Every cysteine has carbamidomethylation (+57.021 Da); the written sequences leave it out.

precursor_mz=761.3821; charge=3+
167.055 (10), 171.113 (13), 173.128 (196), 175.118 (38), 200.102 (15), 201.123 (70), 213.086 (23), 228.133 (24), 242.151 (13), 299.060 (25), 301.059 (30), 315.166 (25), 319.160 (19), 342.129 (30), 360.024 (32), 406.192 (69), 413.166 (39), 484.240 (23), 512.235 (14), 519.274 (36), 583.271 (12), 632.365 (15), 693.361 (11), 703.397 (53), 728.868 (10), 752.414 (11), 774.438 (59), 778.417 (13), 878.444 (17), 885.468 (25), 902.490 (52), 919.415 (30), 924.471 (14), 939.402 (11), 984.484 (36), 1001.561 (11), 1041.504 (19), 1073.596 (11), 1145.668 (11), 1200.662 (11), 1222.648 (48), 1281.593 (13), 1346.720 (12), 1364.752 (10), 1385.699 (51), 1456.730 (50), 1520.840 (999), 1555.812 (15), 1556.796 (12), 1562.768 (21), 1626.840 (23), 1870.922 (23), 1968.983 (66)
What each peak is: none made
Proposed sequence: no peptide assigned

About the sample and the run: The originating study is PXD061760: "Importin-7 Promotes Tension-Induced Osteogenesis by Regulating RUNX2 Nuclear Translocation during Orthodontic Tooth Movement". Organism(s): Rattus norvegicus. Recorded for this sample: material: bone marrow mesenchymal stem cells (lysate); pull-down: anti-IPO7 antibody; extract: immunoprecipitate. The sample was digested using trypsin. MS used: Q Exactive. Charge deconvolution was applied to those fragments whose charge was readable.